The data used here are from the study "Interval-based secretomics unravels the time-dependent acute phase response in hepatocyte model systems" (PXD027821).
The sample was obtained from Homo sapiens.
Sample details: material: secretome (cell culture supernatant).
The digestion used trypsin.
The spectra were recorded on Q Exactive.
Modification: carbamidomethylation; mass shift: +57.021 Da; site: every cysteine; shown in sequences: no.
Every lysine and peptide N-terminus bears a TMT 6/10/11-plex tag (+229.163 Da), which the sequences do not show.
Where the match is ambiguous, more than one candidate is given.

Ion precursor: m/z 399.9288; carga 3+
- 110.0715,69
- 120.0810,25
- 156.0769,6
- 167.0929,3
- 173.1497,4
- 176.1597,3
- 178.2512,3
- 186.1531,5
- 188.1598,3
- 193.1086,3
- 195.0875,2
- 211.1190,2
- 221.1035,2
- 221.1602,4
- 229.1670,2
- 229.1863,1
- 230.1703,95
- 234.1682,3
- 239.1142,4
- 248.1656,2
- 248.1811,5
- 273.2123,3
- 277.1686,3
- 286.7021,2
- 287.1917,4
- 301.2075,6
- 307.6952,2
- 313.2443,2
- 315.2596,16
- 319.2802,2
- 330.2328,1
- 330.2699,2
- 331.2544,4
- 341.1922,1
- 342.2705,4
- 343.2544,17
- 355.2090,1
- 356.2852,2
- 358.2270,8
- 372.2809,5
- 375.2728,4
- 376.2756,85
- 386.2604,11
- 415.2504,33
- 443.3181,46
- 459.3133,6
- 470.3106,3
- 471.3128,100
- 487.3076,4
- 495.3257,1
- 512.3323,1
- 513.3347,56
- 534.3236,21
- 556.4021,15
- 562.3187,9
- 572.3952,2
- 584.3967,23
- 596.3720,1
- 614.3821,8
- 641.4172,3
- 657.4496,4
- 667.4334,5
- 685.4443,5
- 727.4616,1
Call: IGALTHK
Confidence: confident
Formula: C49[13C]8H98N12[15N]2O13
Theoretical neutral mass: 1196.7647 Da
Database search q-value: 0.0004
Protein match: Hydroxyacylglutathione hydrolase, mitochondrial (HAGH, Q16775)
Residues: 130-136
Measured neutral mass: 1196.765 Da
Order not fixed by the main ion series: G2-A3
Annotation: b3 471.3128 | whole tag 230.1703 | y1 376.2756 | imm H 110.0715 | y2 513.3347 | a3 443.3181 | b4 584.3967 | b1 343.2544 | a1 315.2596 | a4 556.4021 | y3 614.3821 | a2 372.2809 | b5-H2O 667.4334 | b5 685.4443 | int. TH 239.1142 | a5 657.4496 | y3++ 307.6952 | int. TH-H2O 221.1035 | int. TH-CO 211.1190 | y2-H2O 495.3257 | y3-H2O 596.3720 | y4 727.4616